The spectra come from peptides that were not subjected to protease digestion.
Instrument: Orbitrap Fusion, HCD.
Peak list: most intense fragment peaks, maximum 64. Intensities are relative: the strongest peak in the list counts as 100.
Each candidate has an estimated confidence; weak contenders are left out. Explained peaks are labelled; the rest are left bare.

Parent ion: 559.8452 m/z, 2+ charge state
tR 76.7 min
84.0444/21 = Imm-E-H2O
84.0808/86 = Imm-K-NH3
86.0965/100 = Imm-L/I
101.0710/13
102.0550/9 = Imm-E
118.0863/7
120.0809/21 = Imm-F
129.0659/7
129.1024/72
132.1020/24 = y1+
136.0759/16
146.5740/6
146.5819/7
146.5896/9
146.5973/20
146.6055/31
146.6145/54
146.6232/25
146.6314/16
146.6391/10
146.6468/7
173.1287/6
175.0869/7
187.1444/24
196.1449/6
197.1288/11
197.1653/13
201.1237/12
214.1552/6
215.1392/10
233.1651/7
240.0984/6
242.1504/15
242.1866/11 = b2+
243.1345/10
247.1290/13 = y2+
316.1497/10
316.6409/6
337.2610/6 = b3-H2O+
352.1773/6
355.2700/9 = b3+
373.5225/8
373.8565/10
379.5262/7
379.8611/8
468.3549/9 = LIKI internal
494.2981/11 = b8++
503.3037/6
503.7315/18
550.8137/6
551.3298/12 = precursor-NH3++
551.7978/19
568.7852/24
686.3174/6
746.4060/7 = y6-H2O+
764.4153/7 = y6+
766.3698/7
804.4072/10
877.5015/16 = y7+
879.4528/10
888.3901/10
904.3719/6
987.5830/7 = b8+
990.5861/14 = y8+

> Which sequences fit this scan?
1) KLIKIFEDI | near certain, 99%

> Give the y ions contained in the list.
y1, y2, y6, y7 and y8.

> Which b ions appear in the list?
b2, b3 and b8.

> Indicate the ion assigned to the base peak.
The peak at m/z 86.0965 is assigned to Imm-L/I, which represents the immonium ion of leucine or isoleucine.